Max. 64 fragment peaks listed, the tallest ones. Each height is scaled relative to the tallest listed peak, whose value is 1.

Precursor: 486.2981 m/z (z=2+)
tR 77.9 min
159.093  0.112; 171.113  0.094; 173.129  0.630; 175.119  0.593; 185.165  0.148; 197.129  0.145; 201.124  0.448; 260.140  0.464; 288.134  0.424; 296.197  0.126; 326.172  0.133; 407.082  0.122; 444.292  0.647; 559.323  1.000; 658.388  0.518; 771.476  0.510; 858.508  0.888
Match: ISLVDVAVR
Confidence in the match: 0.99
Theoretical neutral mass: 970.5811 Da | Error: +0.5 ppm | Intensity explained: 78% | Source protein: 26S proteasome regulatory subunit 3 (RPN3, B8CE75) | Protein positions: 207-215
Fragment matches: 171.11 int(VA) | 173.13 a2 | 175.12 y1 | 201.12 b2 | 296.20 b3-H2O | 444.29 y4 | 559.32 y5 | 658.39 y6 | 771.48 y7 | 858.51 y8

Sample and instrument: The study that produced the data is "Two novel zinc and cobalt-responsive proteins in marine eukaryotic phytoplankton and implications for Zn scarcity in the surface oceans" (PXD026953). Protease: trypsin. Measurements were performed with Q Exactive as the instrument.